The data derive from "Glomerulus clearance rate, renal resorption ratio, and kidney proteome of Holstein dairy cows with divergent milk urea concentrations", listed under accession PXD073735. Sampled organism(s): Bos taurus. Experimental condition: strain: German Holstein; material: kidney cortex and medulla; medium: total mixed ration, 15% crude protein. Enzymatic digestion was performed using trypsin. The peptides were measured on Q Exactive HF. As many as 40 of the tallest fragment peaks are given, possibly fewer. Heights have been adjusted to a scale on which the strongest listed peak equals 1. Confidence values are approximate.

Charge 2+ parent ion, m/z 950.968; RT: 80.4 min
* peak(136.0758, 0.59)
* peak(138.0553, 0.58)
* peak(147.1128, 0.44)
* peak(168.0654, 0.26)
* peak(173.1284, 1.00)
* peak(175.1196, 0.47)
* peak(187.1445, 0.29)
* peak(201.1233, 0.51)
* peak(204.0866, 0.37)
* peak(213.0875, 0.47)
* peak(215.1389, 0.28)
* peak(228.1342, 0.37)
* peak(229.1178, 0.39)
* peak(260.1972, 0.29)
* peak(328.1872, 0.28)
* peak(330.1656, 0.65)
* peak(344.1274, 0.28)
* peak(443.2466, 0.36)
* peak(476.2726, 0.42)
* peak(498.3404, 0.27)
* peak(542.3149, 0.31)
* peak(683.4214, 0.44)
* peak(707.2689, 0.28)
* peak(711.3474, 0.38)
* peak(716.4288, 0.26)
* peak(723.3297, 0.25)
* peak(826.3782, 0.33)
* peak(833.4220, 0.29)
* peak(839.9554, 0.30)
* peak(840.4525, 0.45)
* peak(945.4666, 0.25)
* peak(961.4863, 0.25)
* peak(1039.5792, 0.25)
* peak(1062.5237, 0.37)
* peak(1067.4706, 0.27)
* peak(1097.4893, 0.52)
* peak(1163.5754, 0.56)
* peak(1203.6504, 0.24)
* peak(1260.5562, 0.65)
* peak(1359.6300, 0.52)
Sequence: TIDLVVYGDVN(+0.98)GFSAMAK (confidence 0.99)
Chemical formula: C85H133N19O28S; Theoretical neutral mass: 1899.9288 Da; Matched intensity: 39%; Backbone bonds with an ion: 9 of 17; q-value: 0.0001; Protein: Alpha-aminoadipic semialdehyde synthase, mitochondrial (AASS, A8E657); Protein's organism: Bos taurus; Stretches of unproven order: T1-I2, G8-V10, G12-A17
Peak annotations: 136.0758 [Imm-Y], 147.1128 [y1], 187.1445 [a2], 201.1233 [y2-NH3], 215.1389 [b2], 328.1872 [int DLV], 330.1656 [b3], 443.2466 [b4], 542.3149 [b5], 711.3474 [y7], 826.3782 [y8], 1097.4893 [y11], 1260.5562 [y12], 1359.6300 [y13]